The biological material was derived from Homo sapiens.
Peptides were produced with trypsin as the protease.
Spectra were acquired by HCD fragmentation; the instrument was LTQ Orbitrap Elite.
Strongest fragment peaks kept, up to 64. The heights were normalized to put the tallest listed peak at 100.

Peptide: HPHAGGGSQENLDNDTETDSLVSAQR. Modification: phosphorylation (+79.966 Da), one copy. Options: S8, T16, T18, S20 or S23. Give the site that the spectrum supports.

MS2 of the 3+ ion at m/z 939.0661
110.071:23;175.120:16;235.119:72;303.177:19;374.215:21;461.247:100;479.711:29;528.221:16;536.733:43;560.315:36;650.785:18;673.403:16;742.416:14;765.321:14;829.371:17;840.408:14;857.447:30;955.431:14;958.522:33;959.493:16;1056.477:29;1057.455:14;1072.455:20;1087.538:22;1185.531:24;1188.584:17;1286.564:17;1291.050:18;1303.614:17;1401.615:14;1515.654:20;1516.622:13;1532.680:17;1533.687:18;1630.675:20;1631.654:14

y7 at 840.408 and y8 at 955.431 will fit S20 but will not fit T18. When tested against y4 at 461.247, y5 at 560.315 and y6 at 673.403, the placement at S20 holds and the placement at S23 does not. A modification at S20 accounts for y7 at 840.408, y8 at 955.431 and y9 at 1056.477, whereas one at T16 does not. Site = S20; peptide = HPHAGGGSQENLDNDTETDS[Phospho]LVSAQR.

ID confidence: high, 99%
Peaks accounted for: {"y4": 461.247, "b2": 235.119, "b11 2+": 536.733, "y5": 560.315, "y8-H3PO4": 857.447, "y9": 1056.477, "b10 2+": 479.711, "b12": 1185.531, "H immonium": 110.071, "y10-H3PO4": 1087.538, "y3": 374.215, "b16": 1630.675, "y13": 1515.654, "b11": 1072.455, "y2": 303.177, "y24 2+": 1291.050, "y14-H3PO4 13C": 1533.687, "b13 2+": 650.785, "y12-H3PO4": 1303.614, "y11": 1286.564, "b9": 829.371, "y11-H3PO4": 1188.584, "y14-H3PO4": 1532.680, "y1": 175.120, "y6": 673.403, "b11-NH3 2+": 528.221, "y7-H3PO4": 742.416, "y7": 840.408, "b15 2+": 765.321, "y8": 955.431}